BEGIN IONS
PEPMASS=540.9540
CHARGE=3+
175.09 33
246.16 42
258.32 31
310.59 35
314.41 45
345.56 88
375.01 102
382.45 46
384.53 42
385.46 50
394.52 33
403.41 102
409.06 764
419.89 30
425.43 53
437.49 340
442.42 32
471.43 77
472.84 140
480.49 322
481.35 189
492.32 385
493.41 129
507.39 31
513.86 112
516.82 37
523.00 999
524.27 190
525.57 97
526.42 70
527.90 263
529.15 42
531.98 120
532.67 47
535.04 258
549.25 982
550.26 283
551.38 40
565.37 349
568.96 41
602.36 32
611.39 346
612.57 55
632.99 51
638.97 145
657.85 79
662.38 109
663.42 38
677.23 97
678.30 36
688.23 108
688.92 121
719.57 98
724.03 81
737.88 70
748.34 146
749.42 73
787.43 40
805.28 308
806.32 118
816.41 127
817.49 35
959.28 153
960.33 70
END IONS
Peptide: RVEYEAGPGIGFVAR [confident]
Modifications: none
Chemical formula: C73H113N21O21
Monoisotopic mass: 1619.8420 Da
Explained intensity: 63%
Cleavages seen: 9 of 14
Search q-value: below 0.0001
Observed mass: 1619.840 Da
Residues whose order the peaks leave open: R1-E5, P8-G9
Peak annotations:
y1: 175.09
y2: 246.16
b7++: 403.41
y8++: 409.06
y9++: 437.49
y10++: 472.84
b9++: 480.49
y4: 492.32
y4 isotope: 493.41
b10-H2O++: 527.90
prec-H2O+++: 535.04
y5: 549.25
y5 isotope: 550.26
b11++: 565.37
b12++: 638.97
y6: 662.38
y6 isotope: 663.42
b5: 677.23
b5 isotope: 678.30
b13++: 688.23
b14++ or y14-H2O++: 724.03
b6: 748.34
b6 isotope: 749.42
b7: 805.28
b7 isotope: 806.32
y8: 816.41
y8 isotope: 817.49
b9: 959.28
b9 isotope: 960.33

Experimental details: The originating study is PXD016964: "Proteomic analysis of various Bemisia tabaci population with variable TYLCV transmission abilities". Derived from Bemisia tabaci. Sample conditions: material: whole adult insects; medium: cotton seedlings. Digestion of the proteins employed trypsin. Analysis was carried out on LTQ Orbitrap Velos. MS2 resolution: low (0.5 m/z tolerance).